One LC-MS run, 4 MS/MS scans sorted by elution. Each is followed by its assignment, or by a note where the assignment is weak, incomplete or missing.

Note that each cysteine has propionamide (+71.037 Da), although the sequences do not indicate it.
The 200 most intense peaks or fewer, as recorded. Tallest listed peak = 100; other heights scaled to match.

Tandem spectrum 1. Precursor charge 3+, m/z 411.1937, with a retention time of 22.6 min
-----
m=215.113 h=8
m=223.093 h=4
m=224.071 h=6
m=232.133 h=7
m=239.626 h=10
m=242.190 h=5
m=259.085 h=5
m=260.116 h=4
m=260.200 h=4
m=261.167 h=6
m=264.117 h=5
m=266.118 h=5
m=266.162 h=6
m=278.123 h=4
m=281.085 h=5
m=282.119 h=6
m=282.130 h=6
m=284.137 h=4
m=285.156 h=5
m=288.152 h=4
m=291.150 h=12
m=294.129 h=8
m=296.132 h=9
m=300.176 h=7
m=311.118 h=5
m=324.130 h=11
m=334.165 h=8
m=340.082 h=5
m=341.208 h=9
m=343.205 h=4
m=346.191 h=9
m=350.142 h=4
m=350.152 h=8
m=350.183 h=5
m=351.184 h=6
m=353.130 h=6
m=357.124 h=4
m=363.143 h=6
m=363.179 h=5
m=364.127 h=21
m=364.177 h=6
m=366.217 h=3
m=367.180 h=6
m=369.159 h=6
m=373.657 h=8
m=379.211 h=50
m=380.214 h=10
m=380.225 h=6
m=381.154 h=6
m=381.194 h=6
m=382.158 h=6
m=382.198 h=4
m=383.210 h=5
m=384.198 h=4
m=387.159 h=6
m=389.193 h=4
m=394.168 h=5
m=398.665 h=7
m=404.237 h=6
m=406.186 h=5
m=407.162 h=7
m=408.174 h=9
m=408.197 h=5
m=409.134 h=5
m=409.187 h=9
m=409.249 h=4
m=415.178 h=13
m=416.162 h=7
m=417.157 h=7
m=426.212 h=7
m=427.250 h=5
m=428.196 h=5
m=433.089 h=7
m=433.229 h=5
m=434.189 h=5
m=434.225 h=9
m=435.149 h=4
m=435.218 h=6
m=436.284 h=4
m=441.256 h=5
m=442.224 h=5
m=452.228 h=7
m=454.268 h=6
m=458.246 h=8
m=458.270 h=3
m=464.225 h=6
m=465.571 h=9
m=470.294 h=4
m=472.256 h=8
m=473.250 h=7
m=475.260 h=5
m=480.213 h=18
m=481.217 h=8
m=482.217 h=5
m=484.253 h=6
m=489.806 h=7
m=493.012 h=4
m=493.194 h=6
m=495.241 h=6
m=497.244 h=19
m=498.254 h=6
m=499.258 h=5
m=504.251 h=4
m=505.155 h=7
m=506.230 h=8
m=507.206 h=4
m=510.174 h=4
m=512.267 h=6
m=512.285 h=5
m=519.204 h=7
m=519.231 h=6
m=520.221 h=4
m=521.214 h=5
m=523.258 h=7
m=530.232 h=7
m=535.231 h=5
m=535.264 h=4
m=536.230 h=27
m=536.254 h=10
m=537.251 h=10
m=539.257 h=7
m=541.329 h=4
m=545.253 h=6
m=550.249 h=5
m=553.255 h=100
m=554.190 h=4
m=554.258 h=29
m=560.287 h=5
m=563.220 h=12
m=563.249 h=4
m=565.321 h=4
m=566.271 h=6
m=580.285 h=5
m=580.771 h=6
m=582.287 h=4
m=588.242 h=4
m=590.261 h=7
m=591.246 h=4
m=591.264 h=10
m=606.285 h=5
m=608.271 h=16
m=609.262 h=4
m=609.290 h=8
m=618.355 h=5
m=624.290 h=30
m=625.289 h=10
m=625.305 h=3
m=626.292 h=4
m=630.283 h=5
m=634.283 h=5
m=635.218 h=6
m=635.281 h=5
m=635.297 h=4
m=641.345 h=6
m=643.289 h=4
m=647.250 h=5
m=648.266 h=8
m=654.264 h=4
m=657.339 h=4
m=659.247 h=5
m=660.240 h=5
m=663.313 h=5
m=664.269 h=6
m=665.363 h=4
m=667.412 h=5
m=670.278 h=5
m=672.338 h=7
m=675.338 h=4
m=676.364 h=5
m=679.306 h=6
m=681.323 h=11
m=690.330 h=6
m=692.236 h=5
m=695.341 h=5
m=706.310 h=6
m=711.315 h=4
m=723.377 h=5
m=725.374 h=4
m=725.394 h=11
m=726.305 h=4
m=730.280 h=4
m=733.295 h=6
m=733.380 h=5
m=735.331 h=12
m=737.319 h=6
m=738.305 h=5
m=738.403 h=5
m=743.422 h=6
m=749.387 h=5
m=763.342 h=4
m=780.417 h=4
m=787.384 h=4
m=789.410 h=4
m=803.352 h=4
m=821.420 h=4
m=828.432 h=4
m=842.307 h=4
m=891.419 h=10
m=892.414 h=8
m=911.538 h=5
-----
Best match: ADHGVQACFGR (confidence 0.99)
Measured neutral mass: 1230.559 Da
Peak labels: [(379.211, "y3 +FGR"), (553.255, "y4 +C"), (624.290, "y5 +A"), (426.212, "y7^2 +VQ"), (523.258, "y9^2 +HG"), (580.771, "y10^2 +D"), (324.130, "b3 +ADH"), (381.154, "b4 +G"), (480.213, "b5 +V"), (608.271, "b6 +Q"), (679.306, "b7 +A"), (215.113, "y2-NH3"), (536.230, "y4-NH3"), (735.331, "y6-NH3"), (891.419, "y8-NH3"), (363.143, "b4-H2O"), (590.261, "b6-H2O"), (591.264, "b6-NH3"), (520.221, "b10-H2O^2"), (296.132, "a3"), (452.228, "a5"), (580.285, "a6"), (285.156, "int(GVQ)"), (521.214, "int(QACF)"), (380.214, "y3 13C"), (481.217, "b5 13C"), (482.217, "b5 13C2"), (554.258, "y4 13C"), (625.289, "y5 13C"), (626.292, "y5 13C2")]

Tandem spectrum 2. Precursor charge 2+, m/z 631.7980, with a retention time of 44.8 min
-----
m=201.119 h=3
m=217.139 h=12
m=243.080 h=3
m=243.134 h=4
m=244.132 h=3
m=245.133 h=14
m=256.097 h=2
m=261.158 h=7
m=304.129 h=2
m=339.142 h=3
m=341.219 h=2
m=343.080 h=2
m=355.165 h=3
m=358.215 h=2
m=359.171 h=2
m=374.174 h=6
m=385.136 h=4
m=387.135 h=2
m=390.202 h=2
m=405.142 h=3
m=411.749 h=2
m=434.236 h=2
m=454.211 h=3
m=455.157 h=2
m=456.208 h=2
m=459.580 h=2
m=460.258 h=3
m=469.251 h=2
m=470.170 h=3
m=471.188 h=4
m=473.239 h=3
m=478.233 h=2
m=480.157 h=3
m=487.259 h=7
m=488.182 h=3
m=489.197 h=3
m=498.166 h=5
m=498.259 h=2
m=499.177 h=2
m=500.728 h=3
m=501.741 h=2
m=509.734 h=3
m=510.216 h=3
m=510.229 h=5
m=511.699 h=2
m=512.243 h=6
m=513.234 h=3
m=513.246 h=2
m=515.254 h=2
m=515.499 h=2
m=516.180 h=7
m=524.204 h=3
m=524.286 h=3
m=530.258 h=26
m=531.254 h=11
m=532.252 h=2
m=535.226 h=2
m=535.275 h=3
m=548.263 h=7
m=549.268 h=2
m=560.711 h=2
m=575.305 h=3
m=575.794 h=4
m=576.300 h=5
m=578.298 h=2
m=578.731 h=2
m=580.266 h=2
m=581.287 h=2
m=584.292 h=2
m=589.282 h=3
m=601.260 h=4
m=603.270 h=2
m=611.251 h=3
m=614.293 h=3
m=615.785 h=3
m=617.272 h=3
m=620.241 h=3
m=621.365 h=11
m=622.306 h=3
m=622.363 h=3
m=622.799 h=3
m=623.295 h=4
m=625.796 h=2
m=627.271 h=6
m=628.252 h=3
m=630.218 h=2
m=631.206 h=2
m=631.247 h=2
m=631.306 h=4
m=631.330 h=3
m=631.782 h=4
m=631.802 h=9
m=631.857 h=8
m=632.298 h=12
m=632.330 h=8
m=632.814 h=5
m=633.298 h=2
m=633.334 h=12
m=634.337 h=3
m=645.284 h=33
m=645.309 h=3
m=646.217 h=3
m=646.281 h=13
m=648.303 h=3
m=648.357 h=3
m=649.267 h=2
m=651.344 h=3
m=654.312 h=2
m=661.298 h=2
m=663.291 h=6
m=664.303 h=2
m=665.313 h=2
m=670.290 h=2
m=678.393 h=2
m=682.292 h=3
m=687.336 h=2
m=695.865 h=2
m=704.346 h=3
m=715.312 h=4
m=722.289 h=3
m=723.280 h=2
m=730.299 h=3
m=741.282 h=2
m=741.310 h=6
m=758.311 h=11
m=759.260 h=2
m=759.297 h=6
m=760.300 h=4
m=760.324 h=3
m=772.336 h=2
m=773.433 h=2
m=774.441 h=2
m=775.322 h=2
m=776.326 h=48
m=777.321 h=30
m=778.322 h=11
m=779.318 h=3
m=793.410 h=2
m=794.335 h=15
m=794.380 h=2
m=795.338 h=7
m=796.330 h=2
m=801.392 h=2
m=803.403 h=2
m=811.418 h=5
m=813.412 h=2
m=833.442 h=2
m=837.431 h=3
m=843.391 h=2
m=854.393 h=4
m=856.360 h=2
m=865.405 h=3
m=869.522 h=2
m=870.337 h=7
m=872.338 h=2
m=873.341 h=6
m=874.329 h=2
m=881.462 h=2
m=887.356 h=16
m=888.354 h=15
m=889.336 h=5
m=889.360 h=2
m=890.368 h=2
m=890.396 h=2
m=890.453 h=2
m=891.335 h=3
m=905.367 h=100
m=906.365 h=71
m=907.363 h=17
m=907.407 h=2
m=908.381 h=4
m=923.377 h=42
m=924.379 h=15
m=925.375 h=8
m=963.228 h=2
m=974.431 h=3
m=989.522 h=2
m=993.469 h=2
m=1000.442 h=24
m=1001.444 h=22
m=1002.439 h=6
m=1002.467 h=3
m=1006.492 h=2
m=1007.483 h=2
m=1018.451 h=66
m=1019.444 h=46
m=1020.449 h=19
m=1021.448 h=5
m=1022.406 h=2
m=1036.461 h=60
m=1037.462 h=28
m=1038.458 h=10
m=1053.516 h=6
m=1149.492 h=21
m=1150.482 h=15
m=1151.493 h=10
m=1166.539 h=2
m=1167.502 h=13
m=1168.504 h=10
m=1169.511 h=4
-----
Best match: no reliable match
Measured neutral mass: 1261.581 Da

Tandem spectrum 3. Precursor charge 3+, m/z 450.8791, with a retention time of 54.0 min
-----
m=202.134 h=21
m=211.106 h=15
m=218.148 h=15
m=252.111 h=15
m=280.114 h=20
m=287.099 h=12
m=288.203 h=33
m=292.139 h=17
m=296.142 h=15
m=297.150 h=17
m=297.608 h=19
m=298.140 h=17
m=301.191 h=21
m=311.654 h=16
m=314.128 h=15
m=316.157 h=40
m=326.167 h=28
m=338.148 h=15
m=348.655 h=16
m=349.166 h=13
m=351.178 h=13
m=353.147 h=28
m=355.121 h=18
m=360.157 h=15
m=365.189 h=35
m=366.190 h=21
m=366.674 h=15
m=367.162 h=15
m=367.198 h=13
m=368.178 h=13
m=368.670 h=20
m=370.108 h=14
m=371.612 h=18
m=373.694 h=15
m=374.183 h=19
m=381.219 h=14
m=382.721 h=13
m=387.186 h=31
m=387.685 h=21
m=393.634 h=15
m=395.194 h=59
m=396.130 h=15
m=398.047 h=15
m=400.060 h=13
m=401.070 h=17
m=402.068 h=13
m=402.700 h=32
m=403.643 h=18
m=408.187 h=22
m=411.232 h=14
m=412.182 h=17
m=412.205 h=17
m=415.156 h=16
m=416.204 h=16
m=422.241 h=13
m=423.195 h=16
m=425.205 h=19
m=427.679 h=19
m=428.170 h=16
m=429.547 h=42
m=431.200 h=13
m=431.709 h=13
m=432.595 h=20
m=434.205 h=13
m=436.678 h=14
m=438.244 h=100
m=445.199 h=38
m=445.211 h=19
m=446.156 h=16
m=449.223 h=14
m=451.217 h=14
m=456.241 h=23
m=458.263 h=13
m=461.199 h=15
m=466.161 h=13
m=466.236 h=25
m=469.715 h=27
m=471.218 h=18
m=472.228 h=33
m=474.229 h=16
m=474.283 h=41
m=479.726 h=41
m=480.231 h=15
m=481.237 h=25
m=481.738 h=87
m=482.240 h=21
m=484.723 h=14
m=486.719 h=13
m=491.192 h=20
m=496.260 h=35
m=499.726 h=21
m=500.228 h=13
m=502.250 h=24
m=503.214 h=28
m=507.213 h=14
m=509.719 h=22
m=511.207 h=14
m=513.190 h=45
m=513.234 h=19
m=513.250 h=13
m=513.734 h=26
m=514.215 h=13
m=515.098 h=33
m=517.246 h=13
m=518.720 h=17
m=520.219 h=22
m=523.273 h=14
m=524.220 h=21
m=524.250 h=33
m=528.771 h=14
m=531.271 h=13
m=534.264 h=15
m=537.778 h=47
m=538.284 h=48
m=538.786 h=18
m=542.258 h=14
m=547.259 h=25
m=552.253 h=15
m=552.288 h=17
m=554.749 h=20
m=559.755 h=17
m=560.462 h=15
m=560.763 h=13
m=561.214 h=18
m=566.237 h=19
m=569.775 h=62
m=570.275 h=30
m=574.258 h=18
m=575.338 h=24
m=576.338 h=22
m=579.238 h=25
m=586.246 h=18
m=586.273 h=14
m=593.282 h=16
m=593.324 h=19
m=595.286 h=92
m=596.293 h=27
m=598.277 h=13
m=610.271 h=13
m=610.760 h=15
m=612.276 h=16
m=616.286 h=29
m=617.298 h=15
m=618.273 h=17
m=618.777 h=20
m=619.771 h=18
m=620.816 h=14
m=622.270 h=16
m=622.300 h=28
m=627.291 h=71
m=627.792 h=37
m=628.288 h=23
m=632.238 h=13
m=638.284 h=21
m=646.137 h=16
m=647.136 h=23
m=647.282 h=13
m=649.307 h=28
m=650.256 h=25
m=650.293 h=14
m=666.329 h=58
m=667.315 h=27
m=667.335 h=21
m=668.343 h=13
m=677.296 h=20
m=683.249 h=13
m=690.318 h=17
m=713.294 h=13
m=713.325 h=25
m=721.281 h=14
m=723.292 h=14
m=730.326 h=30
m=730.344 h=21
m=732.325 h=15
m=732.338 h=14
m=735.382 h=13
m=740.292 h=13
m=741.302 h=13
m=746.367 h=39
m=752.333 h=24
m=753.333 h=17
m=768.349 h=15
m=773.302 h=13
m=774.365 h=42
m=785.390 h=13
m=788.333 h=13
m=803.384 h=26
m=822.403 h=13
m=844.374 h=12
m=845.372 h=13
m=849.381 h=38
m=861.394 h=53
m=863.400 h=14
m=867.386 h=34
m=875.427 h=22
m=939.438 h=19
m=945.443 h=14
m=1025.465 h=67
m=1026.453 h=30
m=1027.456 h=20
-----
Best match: PDLSAHNNHM(ox)AK (confidence 0.99)
Measured neutral mass: 1349.615 Da
Peak labels: [(218.148, "y2 +AK"), (365.189, "y3 +M(ox)"), (502.250, "y4 +H"), (616.286, "y5 +N"), (730.326, "y6 +N"), (867.386, "y7 +H"), (434.205, "y7^2"), (469.715, "y8^2 +A"), (1025.465, "y9 +S"), (513.234, "y9^2"), (569.775, "y10^2 +L"), (627.291, "y11^2 +D"), (326.167, "b3 +PDL"), (368.178, "b7^2"), (849.381, "b8 +N"), (438.244, "y4-CH4SO"), (552.288, "y5-CH4SO"), (666.329, "y6-CH4SO"), (713.294, "y6-NH3"), (461.199, "y8-NH3^2"), (537.778, "y10-CH4SO^2"), (595.286, "y11-CH4SO^2"), (618.273, "y11-H2O^2"), (618.777, "y11-NH3^2"), (395.194, "b4-H2O"), (466.236, "b5-H2O"), (484.723, "b9-H2O^2"), (429.547, "prec-CH4SO^3"), (445.199, "prec-NH3^3"), (387.186, "int(DLSA)"), (503.214, "int(HNNH)"), (513.190, "int(NNHM(ox))"), (538.284, "y10-CH4SO^2 13C"), (538.786, "y10-CH4SO^2 13C2"), (570.275, "y10^2 13C"), (627.792, "y11^2 13C"), (628.288, "y11^2 13C2"), (667.335, "y6-CH4SO 13C"), (668.343, "y6-CH4SO 13C2")]

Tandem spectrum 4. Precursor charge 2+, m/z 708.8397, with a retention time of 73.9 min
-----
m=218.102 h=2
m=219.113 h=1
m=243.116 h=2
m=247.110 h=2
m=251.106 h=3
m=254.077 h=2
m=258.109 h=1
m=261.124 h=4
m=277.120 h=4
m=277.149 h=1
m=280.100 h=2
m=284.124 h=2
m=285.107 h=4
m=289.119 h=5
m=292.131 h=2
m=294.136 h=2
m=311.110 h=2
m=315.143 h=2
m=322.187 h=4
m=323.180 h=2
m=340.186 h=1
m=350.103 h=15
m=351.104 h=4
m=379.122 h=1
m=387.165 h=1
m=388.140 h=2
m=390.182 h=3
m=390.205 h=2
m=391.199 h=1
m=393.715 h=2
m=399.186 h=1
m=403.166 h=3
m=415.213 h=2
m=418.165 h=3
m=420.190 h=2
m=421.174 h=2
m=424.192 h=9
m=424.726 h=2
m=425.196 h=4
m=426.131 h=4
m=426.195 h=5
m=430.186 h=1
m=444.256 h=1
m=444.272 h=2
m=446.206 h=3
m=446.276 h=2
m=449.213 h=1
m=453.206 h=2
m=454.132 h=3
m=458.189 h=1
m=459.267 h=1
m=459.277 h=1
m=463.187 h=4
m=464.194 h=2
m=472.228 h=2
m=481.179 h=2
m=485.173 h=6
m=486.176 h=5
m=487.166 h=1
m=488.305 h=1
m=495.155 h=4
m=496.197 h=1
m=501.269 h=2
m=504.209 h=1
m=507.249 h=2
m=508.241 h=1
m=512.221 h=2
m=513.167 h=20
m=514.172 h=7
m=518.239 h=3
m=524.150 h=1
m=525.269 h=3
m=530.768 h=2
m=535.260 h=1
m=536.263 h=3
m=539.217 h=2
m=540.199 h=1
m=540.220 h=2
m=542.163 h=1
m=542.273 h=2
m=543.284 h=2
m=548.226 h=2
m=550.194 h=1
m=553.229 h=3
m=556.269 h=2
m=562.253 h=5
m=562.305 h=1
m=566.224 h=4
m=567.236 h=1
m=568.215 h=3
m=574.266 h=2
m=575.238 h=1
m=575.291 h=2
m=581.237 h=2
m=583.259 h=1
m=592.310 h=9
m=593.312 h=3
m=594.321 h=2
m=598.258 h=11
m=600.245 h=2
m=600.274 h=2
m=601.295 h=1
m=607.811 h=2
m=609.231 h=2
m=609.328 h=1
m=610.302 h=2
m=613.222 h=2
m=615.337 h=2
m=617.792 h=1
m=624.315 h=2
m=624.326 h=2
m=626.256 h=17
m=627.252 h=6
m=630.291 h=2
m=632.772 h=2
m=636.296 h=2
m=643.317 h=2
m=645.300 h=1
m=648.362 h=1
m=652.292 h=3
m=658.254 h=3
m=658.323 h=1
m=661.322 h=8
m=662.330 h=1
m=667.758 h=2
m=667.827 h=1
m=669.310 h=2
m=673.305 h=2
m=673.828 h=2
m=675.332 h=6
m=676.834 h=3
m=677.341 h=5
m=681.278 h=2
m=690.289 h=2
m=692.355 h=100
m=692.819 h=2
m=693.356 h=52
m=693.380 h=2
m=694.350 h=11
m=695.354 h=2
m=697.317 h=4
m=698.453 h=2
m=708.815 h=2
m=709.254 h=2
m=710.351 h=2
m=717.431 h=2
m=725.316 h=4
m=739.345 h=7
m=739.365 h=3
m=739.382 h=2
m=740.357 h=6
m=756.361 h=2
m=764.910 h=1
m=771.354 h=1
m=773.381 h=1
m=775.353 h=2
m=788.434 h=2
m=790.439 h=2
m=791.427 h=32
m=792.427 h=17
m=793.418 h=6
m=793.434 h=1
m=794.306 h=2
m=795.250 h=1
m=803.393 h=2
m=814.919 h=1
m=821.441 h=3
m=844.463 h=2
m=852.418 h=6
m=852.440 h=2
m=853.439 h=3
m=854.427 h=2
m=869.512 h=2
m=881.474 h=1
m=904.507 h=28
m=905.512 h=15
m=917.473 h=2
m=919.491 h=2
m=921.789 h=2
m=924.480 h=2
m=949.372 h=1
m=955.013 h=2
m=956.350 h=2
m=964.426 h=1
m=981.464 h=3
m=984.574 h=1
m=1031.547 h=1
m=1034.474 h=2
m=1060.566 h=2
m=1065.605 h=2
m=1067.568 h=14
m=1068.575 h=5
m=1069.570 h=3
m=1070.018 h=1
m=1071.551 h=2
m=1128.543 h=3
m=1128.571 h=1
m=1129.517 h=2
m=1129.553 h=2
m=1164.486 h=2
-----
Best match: SDM(ox)YLVPAAMFR (confidence 0.99)
Measured neutral mass: 1415.665 Da
Peak labels: [(322.187, "y2 +FR"), (692.355, "y6"), (791.427, "y7 +V"), (904.507, "y8 +L"), (1067.568, "y9 +Y"), (607.811, "y10^2 +M(ox)"), (350.103, "b3 +SDM(ox)"), (513.167, "b4 +Y"), (626.256, "b5 +L"), (725.316, "b6 +V"), (507.249, "y4-NH3"), (675.332, "y6-NH3"), (495.155, "b4-H2O"), (562.253, "b5-CH4SO"), (661.322, "b6-CH4SO"), (485.173, "a4"), (598.258, "a5"), (676.834, "prec-CH4SO^2"), (424.192, "int(M(ox)YL)"), (426.131, "int(DM(ox)Y)"), (539.217, "int(DM(ox)YL)"), (351.104, "b3 13C"), (425.196, "int(M(ox)YL) 13C"), (514.172, "b4 13C"), (662.330, "b6-CH4SO 13C"), (693.356, "y6 13C"), (792.427, "y7 13C"), (793.434, "y7 13C2"), (905.512, "y8 13C"), (1068.575, "y9 13C"), (1069.570, "y9 13C2")]

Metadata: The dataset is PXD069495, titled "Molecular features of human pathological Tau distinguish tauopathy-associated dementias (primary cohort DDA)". Organism of origin: Homo sapiens. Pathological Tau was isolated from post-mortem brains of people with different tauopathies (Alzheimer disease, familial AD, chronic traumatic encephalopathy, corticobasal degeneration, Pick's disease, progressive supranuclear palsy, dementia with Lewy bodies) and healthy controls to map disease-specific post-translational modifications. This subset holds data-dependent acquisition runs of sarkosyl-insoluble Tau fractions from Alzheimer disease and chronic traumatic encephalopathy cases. Digestion of the proteins employed trypsin. Acquisition instrument: timsTOF Pro.